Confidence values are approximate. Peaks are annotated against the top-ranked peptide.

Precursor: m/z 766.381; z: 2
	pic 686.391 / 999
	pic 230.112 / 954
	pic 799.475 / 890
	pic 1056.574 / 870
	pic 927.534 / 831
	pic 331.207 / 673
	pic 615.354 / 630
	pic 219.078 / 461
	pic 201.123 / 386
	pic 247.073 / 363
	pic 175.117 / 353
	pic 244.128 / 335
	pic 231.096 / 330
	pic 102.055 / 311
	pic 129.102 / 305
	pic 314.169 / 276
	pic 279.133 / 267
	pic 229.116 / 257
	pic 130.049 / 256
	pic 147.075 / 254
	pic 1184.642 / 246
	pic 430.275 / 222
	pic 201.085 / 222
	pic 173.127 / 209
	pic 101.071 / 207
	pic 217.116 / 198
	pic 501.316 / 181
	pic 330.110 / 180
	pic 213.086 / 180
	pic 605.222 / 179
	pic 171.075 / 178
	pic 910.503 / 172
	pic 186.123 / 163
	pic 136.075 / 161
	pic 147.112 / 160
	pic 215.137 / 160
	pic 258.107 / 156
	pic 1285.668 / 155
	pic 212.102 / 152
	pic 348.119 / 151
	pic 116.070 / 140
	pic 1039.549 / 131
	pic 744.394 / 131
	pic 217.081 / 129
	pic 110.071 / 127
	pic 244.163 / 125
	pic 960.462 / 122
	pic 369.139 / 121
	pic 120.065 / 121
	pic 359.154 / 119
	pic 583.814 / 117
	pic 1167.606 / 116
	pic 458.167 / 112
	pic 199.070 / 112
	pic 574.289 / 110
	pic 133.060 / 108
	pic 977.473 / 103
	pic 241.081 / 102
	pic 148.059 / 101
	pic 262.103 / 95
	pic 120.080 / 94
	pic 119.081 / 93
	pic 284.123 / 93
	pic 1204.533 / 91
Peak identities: 175.12 = y1 +R | 331.21 = y3 +GV | 430.28 = y4 +V | 501.32 = y5 +A | 615.35 = y6 +N | 686.39 = y7 +A | 799.48 = y8 +L | 927.53 = y9 +Q | 1056.57 = y10 +E | 1184.64 = y11 +Q | 1285.67 = y12 +T | 247.07 = b2 +DM | 348.12 = b3 +T | 605.22 = b5 +QE | 910.50 = y9-NH3 | 1039.55 = y10-NH3 | 1167.61 = y11-NH3 | 583.81 = y11-H2O²⁺ | 330.11 = b3-H2O | 458.17 = b4-H2O | 219.08 = a2 | 212.10 = int(TQ-H2O) | 230.11 = int(TQ) | 258.11 = int(QE) | 359.15 = int(TQE) | 101.07 = imm(Q) | 102.06 = imm(E)
Best match: DMTQEQLANAVGVR, probability 99%
PTMs: none; Formula: C62H106N20O23S; Theoretical neutral mass: 1530.7460 Da; Bonds covered: 11 of 13; From protein: Helix-turn-helix transcriptional regulator (GXM18_25975, A0ABX6JEK7); Residues: 18-31; Protein's organism: Blautia producta; Stretches of unproven order: D1-M2, G12-V13

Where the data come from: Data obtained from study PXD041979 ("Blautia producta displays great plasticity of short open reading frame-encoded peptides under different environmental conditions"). Sample: Blautia producta ATCC 27340 = DSM 2950. The sample: strain: DSM 2950; genome: CP039126; material: cells; time: exponential phase; medium: YCFA; extract: low-molecular-weight fraction, basic depletion (ACN/TEAB). Proteins were proteolysed with trypsin. MS2 fragmentation method: HCD.